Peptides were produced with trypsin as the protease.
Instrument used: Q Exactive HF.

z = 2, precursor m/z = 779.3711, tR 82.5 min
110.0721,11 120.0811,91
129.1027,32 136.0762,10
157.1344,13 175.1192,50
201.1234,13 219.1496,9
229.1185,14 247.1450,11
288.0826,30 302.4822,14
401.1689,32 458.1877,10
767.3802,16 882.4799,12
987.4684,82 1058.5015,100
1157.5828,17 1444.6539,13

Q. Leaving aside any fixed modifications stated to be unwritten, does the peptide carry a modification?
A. Modifications to report: none.

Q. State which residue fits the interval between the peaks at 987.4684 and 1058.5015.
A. Gap of 71.0331 observed, consistent with residue mass 71.0371 for alanine (A).

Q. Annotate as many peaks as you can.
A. 175.1192 y1 +R; 767.3802 y6; 987.4684 y8 +GY; 1058.5015 y9 +A; 1157.5828 y10 +V; 1444.6539 y13 +DGD; 229.1185 b2 +ID; 401.1689 b4 +GD; 201.1234 a2; 288.0826 DGD internal; 120.0811 imm(F); 136.0762 imm(Y)

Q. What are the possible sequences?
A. IDGDVAGYTFSWAR (0.99)

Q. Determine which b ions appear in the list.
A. b2 and b4.

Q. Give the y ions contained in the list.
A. y1, y6, y8, y9, y10 and y13.